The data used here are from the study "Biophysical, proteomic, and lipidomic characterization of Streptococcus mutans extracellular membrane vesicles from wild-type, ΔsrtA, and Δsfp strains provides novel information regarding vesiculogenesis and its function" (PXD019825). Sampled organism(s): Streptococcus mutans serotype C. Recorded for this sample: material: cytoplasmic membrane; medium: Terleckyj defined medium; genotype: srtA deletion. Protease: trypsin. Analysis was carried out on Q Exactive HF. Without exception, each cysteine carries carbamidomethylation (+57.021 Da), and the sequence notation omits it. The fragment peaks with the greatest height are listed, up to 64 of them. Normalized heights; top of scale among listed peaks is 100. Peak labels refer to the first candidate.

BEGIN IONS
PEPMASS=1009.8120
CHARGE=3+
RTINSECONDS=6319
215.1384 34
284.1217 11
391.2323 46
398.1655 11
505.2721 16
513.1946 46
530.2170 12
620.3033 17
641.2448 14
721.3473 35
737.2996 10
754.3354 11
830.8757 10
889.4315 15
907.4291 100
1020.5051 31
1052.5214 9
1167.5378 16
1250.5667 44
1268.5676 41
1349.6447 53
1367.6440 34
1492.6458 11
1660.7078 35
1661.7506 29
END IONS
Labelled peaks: 391.2323 y(3), 505.2721 y(4), 620.3033 y(5), 721.3473 y(6), 907.4291 y(7), 1020.5051 y(8), 1492.6458 y(12), 830.8757 y(14) 2+, 215.1384 b(2), 1052.5214 b(8), 1167.5378 b(9), 1367.6440 b(11), 889.4315 y(7)-H2O, 1268.5676 y(21)-NH3 2+, 1250.5667 b(10)-H2O, 1349.6447 b(11)-H2O, 284.1217 int(PAD), 398.1655 int(PADN), 641.2448 int(PADNDQ)
Sequences that fit:
#1 TIIFYNHYDTVPADNDQIWTDNPFK 90%
Modifications: none
Elemental formula: C140H195N33O43
Explained intensity: 79%
Cleavages seen: 11 of 24
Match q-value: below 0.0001
Neutral mass: 3026.414 Da